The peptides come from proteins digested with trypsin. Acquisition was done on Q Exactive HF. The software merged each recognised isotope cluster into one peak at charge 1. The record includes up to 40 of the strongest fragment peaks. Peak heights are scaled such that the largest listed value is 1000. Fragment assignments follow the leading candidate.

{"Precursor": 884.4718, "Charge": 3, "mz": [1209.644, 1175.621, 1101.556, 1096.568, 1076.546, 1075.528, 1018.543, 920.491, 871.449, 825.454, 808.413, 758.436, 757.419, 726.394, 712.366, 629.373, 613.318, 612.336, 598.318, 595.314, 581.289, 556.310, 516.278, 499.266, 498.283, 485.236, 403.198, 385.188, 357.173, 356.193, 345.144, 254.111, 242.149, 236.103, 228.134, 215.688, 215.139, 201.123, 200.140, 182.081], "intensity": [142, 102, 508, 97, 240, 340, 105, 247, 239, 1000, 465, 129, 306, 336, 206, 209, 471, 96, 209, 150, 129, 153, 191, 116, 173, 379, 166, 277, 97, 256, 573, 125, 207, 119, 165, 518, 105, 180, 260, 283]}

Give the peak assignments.
mz,ion
182.08,y1+
200.14,a2+
201.12,int. SL
215.14,int. TI
228.13,b2+
242.15,int. LQ
345.14,y2+
356.19,b3+
403.20,int. PGFT
485.24,b4+
581.29,b5-NH3+
598.32,b5+
613.32,int. PSSLID
712.37,b6+
808.41,b7-NH3+
825.45,b7+
1096.57,b10+
1101.56,y9+
1209.64,b11+

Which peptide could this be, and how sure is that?
NLQEINLPSSLIDLPGFTILQYY 99%

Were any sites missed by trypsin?
It has none.

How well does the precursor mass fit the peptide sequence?
Theoretical m/z 884.4704; mass error +1.6 ppm.